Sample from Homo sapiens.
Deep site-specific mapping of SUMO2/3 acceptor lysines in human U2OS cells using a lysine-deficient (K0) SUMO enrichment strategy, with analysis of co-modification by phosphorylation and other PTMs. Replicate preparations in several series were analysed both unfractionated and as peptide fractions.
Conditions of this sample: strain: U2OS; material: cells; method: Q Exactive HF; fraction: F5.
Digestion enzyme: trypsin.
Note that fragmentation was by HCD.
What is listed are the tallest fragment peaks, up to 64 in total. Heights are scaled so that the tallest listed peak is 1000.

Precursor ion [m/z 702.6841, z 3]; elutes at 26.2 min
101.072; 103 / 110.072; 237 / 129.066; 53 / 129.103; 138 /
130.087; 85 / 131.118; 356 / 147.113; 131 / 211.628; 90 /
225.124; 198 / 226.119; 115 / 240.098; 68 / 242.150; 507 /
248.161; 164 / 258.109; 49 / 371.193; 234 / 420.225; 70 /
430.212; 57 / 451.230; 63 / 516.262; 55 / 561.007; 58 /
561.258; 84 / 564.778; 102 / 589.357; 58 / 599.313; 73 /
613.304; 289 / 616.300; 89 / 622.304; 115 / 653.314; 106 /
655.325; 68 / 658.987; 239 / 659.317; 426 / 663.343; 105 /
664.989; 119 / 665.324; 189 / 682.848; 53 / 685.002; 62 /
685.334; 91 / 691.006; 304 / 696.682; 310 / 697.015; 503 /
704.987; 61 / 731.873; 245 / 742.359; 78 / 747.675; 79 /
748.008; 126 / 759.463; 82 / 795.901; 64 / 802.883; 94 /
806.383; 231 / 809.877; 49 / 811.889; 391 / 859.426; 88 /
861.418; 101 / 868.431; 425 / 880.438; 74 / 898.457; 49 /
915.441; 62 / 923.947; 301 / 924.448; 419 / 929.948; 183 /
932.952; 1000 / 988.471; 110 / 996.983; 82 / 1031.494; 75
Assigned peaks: y_1 at 147.113 | y_2 at 248.161 | y_4 at 516.262 | y_6 at 742.359 | y_7 at 898.457 | y_9^2 at 599.313 | y_10^2 at 663.343 | y_11^2 at 731.873 | y_12^2 at 811.889 | y_13^2 at 868.431 | y_14^2 at 932.952 | y_14^3 at 622.304 | y_15^2 at 996.983 | y_15^3 at 664.989 | b_2 at 242.150 | b_3 at 371.193 | b_10^2 at 682.848 | b_12^2 at 795.901 | b_13^2 at 861.418 | b_14^2 at 929.948 | y_1-18 at 129.103 | y_1-17 at 130.087 | y_12-18^2 at 802.883 | y_13-18^2 at 859.426 | y_14-18^2 at 923.947 | y_15-17^2 at 988.471 | b_2-17 at 225.124 | parent-18^3 at 696.682 | parent-17^3 at 697.015 | int. QE-18 at 240.098 | int. QE at 258.109 | immonium Q at 101.072 | immonium H at 110.072 | y_15^3+i at 665.324 | y_14-18^2+i at 924.448
Candidate: LQELC[+57.0215]HQWLRPEMHTK (99%)
Modified residues: carbamidomethylation on C5 | Theoretical neutral mass: 2105.0299 Da | Intensity explained: 66% | Taxon: Homo sapiens | Measured neutral mass: 2105.030 Da | Order not fixed by the main ion series: W8-L9, P11-E12